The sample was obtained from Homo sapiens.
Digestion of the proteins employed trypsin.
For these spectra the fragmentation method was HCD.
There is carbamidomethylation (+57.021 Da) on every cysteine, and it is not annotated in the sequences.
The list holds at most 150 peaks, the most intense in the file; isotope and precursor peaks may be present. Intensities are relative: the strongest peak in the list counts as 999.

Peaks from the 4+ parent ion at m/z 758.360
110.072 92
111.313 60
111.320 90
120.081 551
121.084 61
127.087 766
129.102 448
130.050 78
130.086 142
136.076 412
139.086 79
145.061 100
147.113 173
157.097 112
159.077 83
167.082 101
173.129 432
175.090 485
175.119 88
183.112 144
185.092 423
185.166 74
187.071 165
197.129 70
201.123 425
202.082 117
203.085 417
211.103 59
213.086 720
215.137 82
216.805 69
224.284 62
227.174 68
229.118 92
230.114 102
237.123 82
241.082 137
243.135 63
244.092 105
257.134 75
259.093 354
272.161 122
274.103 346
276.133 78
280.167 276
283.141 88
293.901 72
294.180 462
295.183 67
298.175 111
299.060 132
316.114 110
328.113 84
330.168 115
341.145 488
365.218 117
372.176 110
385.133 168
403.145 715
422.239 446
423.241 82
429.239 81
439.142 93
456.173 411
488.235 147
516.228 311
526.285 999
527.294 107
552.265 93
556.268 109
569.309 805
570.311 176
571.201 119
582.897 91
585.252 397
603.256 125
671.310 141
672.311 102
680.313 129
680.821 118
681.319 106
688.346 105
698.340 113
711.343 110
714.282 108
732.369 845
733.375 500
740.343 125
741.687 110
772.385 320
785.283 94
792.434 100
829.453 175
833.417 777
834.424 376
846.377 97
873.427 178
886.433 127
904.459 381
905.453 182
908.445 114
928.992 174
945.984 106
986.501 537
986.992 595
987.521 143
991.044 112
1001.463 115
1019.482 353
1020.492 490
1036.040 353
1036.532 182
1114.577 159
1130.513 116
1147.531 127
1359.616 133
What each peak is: int(PSLLD) at 526.285, y6 at 732.369, y5 at 569.309, y7 at 833.417, b4 at 403.145, Imm-F at 120.081, y6 M+1 at 733.375, y9 M+1 at 1020.492, int(PDQ) at 341.145, y2 at 294.180, y1-H2O at 129.102, y4 at 422.239, Imm-Y at 136.076, int(DPDQ) at 456.173, b6-H2O at 585.252, y8 at 904.459, y7 M+1 at 834.424, y9 at 1019.482, b3 at 274.103, b5 at 516.228, int(PSL-H2O) at 280.167, y5 M+1 at 570.311, y1 at 147.113, b4-H2O at 385.133, a5 at 488.235, y3(2+) at 183.112, y1-NH3 at 130.086, y12-H2O(2+) at 671.310, y12 at 1359.616, y12(2+) at 680.313, y10 at 1147.531, b6 at 603.256, y12(2+) M+1 at 680.821, y3 at 365.218, y10-NH3 at 1130.513, y9-H2O at 1001.463, int(EIS) at 330.168, b7-H2O at 698.340, int(PSL) at 298.175, int(GEE) at 316.114, int(EEI) at 372.176, int(PSLLD) M+1 at 527.294, y12(2+) M+2 at 681.319, b2 at 145.061, int(DPD) at 328.113, y4 M+1 at 423.241, int(FGA) at 276.133, y2 M+1 at 295.183, Imm-F M+1 at 121.084
Candidate sequences:
1. SGEEISIEVSNPSLLDPDQDATYFGAFK via the M+1 peak (prob. 0.85)
Calculated monoisotopic mass: 3028.4189 Da
Explained intensity: 55%
Cleavages seen: 16 of 27